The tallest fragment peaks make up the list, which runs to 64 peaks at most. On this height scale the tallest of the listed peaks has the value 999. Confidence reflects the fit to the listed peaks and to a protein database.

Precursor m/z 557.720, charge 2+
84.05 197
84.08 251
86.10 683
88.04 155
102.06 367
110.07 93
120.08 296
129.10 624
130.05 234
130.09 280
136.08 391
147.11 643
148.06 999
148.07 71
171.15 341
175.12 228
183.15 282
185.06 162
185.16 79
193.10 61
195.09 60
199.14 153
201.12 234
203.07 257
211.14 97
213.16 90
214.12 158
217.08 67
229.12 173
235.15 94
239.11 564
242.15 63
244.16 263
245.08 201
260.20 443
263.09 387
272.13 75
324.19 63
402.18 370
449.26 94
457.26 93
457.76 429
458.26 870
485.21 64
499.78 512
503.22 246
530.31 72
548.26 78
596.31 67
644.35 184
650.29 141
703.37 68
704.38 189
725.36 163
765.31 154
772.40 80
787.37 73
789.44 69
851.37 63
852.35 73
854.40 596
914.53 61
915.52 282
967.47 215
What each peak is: 148.06: y1, 263.09: y2, 239.11: b2, 402.18: b3, 503.22: b4, 650.29: b5, 765.31: b6, 852.35: b7, 130.05: y1-H2O, 245.08: y2-H2O, 485.21: b4-H2O, 84.05: imm(E-H2O), 88.04: imm(D), 102.06: imm(E), 110.07: imm(H), 120.08: imm(F), 136.08: imm(Y)
ID: THYTFDSDE (prob. 99%)
Modifications: none | Molecular formula: C48H63N11O20 | Theoretical neutral mass: 1113.4251 Da | Backbone bonds with an ion: 7 of 8 | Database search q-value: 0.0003 | From protein: NADH dehydrogenase [ubiquinone] 1 beta subcomplex subunit 8, mitochondrial (PSYICH_LOCUS11089, A0A9P0CZ06) | Position in protein: 165-173 | Protein's organism: Psylliodes chrysocephalus | Neutral mass: 1113.425 Da | Residues the ladder does not order: T1-H2

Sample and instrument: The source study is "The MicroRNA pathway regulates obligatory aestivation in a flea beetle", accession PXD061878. Sample from Psylliodes chrysocephalus. Sample conditions: material: whole body, adult females (pool of 4). Peptides were generated by digestion with trypsin. Peptides were fragmented with HCD and the spectra were recorded on Q Exactive.